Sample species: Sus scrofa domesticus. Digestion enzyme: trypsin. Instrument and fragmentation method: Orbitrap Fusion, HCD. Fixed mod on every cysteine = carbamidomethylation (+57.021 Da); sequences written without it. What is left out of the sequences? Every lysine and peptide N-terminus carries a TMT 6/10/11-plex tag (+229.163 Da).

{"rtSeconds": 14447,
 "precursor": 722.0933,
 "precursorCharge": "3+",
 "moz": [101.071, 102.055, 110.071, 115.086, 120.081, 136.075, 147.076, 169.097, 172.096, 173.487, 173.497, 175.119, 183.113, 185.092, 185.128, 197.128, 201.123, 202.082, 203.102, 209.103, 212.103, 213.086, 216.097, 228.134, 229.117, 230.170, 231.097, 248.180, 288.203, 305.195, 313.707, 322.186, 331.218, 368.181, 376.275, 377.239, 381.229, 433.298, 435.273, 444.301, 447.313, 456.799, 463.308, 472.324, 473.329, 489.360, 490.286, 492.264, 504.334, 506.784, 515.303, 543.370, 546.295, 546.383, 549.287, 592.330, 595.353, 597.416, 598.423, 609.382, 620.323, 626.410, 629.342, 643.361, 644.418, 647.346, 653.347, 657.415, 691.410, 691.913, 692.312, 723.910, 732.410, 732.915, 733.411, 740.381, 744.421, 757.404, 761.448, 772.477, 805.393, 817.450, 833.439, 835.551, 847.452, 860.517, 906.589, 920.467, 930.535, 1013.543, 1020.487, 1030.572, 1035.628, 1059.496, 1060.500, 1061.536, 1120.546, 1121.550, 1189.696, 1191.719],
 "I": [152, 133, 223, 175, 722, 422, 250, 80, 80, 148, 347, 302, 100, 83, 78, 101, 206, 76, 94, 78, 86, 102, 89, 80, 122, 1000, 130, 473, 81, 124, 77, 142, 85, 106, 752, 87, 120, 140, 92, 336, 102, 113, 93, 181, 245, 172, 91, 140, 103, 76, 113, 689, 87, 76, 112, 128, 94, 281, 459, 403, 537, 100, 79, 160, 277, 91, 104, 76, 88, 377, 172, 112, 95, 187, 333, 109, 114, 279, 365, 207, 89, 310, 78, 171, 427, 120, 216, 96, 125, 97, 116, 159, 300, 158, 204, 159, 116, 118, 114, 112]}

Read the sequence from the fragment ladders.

Precursor m/z 722.0933, charge 3+, neutral mass 2163.258 Da.

y series (read from the C-terminus; start 19.018, water plus a proton):
y1 175.119: +156.101 = R
y2 288.203: +113.084 = L/I
y4 472.324: +184.121 = a gap that could be A + L/I
y5 609.382: +137.058 = H
y7 835.551: +226.169 = perhaps L/I + L/I
y8 906.589: +71.038 = A
y9 1035.628: +129.039 = E
y? 1191.719: +156.091 = a gap that could be R, or G + V
Interval from the last y ion to the full peptide (MH+): 972.55 = residues left unassigned

The b ions, taken from the N-terminus, build up from a proton (1.007):
b1 331.218: +330.211 = T with the terminal +229.16
b2 444.301: +113.083 = L/I
b3 543.370: +99.069 = V
b4 644.418: +101.048 = T
b5 772.477: +128.059 = Q
b? 1030.572: +258.095 = perhaps E + E

From b 772.477, y 1191.719 and the neutral mass: 201.08 = a gap that could be N + S
From b 1030.572, y 1191.719 and the neutral mass: 57.02 = G
From b 1030.572, y 1035.628 and the neutral mass: 99.07 = V

Result: TLVTQ[201.08 Da]GVEA[226.169 Da]H[184.121 Da]LR, incomplete where a mass is shown. Read L as L or I.

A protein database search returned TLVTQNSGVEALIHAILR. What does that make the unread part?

201.08 Da is NS, whose residues add up to 201.075.
226.169 Da is LI, whose residues add up to 226.168.
184.121 Da is AI, whose residues add up to 184.121.
Whole peptide: calculated 2163.258 Da, measured 2163.258.

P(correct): 99%
Ion assignments:
Q immonium 101.071
E immonium 102.055
H immonium 110.071
y1 175.119
intact tag 230.170
y2 288.203
y5^2 305.195
internal-IHA 322.186
b1 331.218
internal-ALIH 435.273
b2 444.301
y4 472.324
b3 543.370
y5 609.382
b4-H2O 626.410
b4 644.418
b5 772.477
y7 835.551
y8 906.589
b8-NH3 1013.543
b8 1030.572
y9 1035.628
y11 1191.719